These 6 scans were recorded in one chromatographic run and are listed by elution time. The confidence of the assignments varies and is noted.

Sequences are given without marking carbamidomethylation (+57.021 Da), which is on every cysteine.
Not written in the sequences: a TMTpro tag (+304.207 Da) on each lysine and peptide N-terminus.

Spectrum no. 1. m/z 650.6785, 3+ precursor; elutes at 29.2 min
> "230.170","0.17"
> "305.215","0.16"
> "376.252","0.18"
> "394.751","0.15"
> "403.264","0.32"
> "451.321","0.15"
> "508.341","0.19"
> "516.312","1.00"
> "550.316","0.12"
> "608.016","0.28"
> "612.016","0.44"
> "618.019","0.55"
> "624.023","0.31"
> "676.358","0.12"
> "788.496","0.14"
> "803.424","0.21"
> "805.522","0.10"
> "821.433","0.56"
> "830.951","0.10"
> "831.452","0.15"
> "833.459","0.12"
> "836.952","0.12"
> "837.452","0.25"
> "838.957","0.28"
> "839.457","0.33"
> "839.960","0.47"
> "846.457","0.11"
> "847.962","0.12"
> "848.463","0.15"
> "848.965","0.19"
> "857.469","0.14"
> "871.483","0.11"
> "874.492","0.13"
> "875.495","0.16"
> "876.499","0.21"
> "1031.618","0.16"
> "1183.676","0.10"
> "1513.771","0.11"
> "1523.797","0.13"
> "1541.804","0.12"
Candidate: ASSTST(+79.97)PEPTRK (weak, 40%) or ASSTS(+79.97)TPEPTRK (very weak, 25%) or ASST(+79.97)STPEPTRK (very weak, 15%) or something else (very weak, 20%)
These differ only in where the modification sits.
Identified fragments, assuming the first: tag ion = 305.215, b1 = 376.252, y4-NH3(2+) = 394.751, y4(2+) = 403.264, y1 = 451.321, y6(2+) = 516.312, b3 = 550.316, parent-H3PO4(3+) = 618.019, y4-NH3 = 788.496, y4 = 805.522, b6-H3PO4 = 821.433, y6 = 1031.618

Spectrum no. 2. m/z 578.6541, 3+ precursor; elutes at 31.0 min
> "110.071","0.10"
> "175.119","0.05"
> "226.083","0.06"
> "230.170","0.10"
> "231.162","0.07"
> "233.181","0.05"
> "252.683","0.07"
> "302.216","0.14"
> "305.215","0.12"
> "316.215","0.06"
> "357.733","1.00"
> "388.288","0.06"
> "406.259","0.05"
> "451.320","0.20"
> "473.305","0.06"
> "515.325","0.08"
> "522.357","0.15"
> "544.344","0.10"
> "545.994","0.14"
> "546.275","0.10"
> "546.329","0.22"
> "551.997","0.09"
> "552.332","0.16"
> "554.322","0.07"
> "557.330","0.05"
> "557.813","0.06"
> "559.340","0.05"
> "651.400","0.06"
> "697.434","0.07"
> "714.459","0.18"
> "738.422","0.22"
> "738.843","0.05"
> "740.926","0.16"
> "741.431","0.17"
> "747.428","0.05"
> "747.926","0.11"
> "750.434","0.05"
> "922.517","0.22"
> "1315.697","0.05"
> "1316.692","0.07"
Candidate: RAVT(+79.97)NASQAK (strong, 95%)
Identified fragments: b1(2+) = 231.162, tag ion = 305.215, b3(2+) = 316.215, b4-H3PO4(2+) = 357.733, y1 = 451.320, b2-NH3 = 515.325, y2 = 522.357, parent-H3PO4(3+) = 545.994, parent-H3PO4(3+) isotope = 546.329, b8-H3PO4(2+) = 557.813, b4-H3PO4 = 714.459

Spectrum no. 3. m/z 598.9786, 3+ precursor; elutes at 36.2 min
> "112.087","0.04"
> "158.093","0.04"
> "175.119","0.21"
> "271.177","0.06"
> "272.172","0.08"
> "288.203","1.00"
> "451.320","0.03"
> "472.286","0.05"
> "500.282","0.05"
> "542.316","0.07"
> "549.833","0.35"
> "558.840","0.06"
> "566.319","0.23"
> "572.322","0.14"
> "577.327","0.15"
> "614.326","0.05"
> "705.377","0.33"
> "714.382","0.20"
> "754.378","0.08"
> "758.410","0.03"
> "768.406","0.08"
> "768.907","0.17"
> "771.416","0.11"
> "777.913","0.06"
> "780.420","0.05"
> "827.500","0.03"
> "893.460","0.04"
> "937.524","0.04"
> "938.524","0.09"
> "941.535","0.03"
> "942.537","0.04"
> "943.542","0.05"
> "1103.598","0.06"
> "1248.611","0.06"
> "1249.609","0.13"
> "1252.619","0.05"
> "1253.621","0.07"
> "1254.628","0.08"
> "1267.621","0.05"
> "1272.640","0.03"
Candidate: GSQPIRAS(+79.97)NPDLR (very strong, 99%)
Identified fragments: imm(R-NH3) = 112.087, y1-NH3 = 158.093, y1 = 175.119, y2-NH3 = 271.177, y2 = 288.203, b6(2+) = 472.286, y4 = 500.282, b8-H3PO4(2+) = 542.316, parent-H3PO4(3+) = 566.319, b3 = 577.327, y5 = 614.326, b11-H3PO4(2+) = 705.377

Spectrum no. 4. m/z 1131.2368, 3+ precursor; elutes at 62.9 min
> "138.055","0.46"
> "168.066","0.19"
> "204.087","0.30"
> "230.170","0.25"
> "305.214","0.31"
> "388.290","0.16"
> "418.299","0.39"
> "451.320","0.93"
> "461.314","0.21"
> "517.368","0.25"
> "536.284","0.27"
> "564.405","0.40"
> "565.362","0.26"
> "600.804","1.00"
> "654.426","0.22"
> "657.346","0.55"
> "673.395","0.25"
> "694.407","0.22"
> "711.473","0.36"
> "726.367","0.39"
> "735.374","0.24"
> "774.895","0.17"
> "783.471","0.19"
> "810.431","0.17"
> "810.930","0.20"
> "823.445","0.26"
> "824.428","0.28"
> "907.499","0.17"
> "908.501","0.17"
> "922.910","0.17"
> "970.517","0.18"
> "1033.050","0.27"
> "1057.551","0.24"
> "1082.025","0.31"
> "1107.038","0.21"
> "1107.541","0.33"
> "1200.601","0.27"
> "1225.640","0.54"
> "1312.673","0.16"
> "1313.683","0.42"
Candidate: IVHECQELSS(+79.97)PVITTSPASFEENK with an M+1 precursor (strong, 90%) or IVHECQELS(+79.97)SPVITTSPASFEENK with an M+1 precursor (very weak, 5%)
These differ only in where the modification sits.
Identified fragments, assuming the first: tag ion = 305.214, b1 = 418.299, y1 = 451.320, b2 = 517.368, b6(2+) = 536.284, y2 = 565.362, b7(2+) = 600.804, b3 = 654.426, b8(2+) = 657.346, y3 = 694.407, b10-H3PO4(2+) = 735.374, b4 = 783.471, y4 = 823.445, y5 = 970.517, y6 = 1057.551, b7 = 1200.601, y8 = 1225.640, y9 = 1312.673, b8 = 1313.683

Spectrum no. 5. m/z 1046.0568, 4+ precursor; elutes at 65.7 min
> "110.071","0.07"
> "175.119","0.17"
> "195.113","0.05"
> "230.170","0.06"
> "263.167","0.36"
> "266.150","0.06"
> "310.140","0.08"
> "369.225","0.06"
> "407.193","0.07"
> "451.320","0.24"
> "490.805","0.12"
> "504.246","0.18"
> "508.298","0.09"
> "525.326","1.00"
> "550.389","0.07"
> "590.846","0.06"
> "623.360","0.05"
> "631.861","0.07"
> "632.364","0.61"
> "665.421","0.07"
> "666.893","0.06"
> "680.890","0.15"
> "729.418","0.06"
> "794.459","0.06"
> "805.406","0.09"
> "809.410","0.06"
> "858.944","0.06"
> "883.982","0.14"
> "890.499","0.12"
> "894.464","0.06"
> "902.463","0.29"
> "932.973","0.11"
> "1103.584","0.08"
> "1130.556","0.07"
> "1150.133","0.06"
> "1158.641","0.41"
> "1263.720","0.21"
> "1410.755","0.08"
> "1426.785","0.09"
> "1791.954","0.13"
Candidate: KQDAET(+79.97)PPPPDPPAPETLLAPPPLPSTPDPPRR with an M+1 precursor (strong, 90%)
Identified fragments: y1 = 175.119, PP internal = 195.113, y4(2+) = 263.167, PPA internal = 266.150, PPD internal = 310.140, PPPD internal = 407.193, b3(2+) = 490.805, PPPPD internal = 504.246, y4-NH3 = 508.298, y4 = 525.326, b5(2+) = 590.846, b6-H3PO4(2+) = 632.364, b7-H3PO4(2+) = 680.890, b8-H3PO4(2+) = 729.418, b11-H3PO4(2+) = 883.982, b11(2+) = 932.973, y22-NH3(2+) = 1150.133, y22(2+) = 1158.641, b6-H3PO4 = 1263.720, y13 = 1426.785

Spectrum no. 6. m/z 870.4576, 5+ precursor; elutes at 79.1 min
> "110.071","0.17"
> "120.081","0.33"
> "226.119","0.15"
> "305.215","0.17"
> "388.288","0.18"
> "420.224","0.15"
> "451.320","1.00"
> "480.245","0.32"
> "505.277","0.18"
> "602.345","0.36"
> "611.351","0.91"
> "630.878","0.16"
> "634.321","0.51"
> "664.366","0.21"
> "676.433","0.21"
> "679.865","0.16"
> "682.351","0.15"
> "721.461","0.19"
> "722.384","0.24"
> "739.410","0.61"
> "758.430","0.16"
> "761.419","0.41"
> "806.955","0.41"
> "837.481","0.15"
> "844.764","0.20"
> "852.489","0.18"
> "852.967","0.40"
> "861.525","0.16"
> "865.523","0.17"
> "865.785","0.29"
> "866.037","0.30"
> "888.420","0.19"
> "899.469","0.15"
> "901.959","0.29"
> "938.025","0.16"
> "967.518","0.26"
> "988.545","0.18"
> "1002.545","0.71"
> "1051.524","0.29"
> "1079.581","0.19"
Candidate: DIS(+79.97)PEKSELDLGEPGPPGVEPPPQLLDIQCK with an M+1 precursor (strong, 90%)
Identified fragments: PQ internal = 226.119, tag ion = 305.215, PPPQ internal = 420.224, y1 = 451.320, PPGVE internal = 480.245, PGPPGV internal = 505.277, b3-H3PO4 = 602.345, y2 = 611.351, b6-H3PO4(2+) = 630.878, PPQLLD internal = 664.366, b6(2+) = 679.865, y3-NH3 = 722.384, y3 = 739.410, y10(2+) = 758.430, y11(2+) = 806.955, y4 = 852.489, b10-H3PO4(2+) = 852.967, b10(2+) = 901.959, b12-H3PO4(2+) = 938.025, y5 = 967.518, b13-H3PO4(2+) = 1002.545, b13(2+) = 1051.524, b15-H3PO4(2+) = 1079.581

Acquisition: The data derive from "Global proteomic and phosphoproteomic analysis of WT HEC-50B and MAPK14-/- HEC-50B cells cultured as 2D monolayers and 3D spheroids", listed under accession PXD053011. Sample from Homo sapiens. Sample details: strain: HEC-50B; material: cells; time: 12 days culture; extract: phosphopeptides (Fe-NTA enrichment); mixed conditions: wild type and MAPK14 knockout, 2D monolayer and 3D spheroid; fraction: 3. Cleavage enzyme: trypsin. Acquired on Orbitrap Exploris 480 with HCD.